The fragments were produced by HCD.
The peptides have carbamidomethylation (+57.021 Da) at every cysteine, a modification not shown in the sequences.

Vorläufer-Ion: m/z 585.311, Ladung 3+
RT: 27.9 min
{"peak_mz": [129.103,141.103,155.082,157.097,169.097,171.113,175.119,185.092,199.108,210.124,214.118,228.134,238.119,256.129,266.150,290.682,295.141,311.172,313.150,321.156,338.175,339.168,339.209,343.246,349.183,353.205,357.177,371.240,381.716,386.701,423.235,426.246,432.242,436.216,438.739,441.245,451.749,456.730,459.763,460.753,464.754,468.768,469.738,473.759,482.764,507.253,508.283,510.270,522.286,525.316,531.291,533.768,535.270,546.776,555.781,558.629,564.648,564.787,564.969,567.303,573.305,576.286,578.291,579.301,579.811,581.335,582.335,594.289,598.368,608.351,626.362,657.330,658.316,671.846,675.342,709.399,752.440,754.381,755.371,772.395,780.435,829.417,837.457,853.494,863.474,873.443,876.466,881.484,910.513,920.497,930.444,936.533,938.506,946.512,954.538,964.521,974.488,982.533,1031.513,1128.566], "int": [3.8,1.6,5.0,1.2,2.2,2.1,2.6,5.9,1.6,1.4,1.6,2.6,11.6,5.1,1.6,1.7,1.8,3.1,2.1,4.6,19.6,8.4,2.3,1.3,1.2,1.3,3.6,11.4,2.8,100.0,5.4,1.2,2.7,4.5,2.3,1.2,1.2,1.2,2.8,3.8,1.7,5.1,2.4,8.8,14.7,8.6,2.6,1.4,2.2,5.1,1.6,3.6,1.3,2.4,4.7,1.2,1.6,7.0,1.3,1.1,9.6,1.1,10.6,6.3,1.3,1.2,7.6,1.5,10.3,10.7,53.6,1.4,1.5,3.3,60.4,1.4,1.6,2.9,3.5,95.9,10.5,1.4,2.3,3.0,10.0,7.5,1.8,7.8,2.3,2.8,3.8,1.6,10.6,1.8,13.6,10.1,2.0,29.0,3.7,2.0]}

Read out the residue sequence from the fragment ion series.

The precursor is at m/z 585.311, its charge is 3+, and its neutral mass is 1752.911 Da.

The y series goes from the C-terminus, and its starting value is water plus a proton (19.018):
y1 175.119: +156.101 = R
y3 349.183: +174.064 = perhaps S + S
y4 436.216: +87.033 = S
y5 507.253: +71.037 = A
y6 578.291: +71.038 = A
y7 675.342: +97.051 = P
y8 772.395: +97.053 = P
y9 873.443: +101.048 = T
y10 974.488: +101.045 = T
y11 1031.513: +57.025 = G
y12 1128.566: +97.053 = P
Taking the last y ion from MH+ leaves 625.35 = a gap, left open

b ladder as read from the N-terminus, with a proton (1.007) as the base:
b? 371.240: +370.233 = a gap, left open
b? 525.316: +154.076 = a gap, perhaps G + P
b? 626.362: +101.046 = T
b? 780.435: +154.073 = a gap, perhaps G + P
b? 881.484: +101.049 = T
b? 982.533: +101.049 = T

The steps fix [gap 370.233][gap 154.076]TPGTTPPAAS[gap 174.064]R, where a mass stands for residues that they leave open.

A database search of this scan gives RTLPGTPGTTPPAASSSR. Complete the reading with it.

- RTL: calculated 370.233, observed 370.233
- PG: calculated 154.074, observed 154.076
- SS: calculated 174.064, observed 174.064
Peptide mass: 1752.912 Da (calculated).

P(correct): 99%
Marked peaks:
int PA-CO 141.103
int PG 155.082
int PA 169.097
int TP-CO 171.113
y(1) 175.119
int TP 199.108
int PGT-H2O 238.119
int PGT 256.129
int PPA 266.150
int GTPG 313.150
y(7) 2+ 338.175
a(3) 343.246
y(3) 349.183
b(7)-H2O 2+ 353.205
int TPGT 357.177
b(3) 371.240
b(8)-H2O 2+ 381.716
y(8) 2+ 386.701
b(9)-H2O 2+ 432.242
y(4) 436.216
b(9) 2+ 441.245
b(10)-H2O 2+ 482.764
y(5) 507.253
b(5)-NH3 508.283
b(5) 525.316
b(11)-H2O 2+ 531.291
y(12)-H2O 2+ 555.781
y(12) 2+ 564.787
y(6) 578.291
a(6) 598.368
b(6)-H2O 608.351
b(6) 626.362
y(7)-H2O 657.330
y(7)-NH3 658.316
y(7) 675.342
a(8) 752.440
y(8)-H2O 754.381
y(8)-NH3 755.371
y(8) 772.395
b(8) 780.435
a(9) 853.494
b(9)-H2O 863.474
y(9) 873.443
b(9) 881.484
a(10) 954.538
b(10)-H2O 964.521
y(10) 974.488
b(10) 982.533
y(11) 1031.513
y(12) 1128.566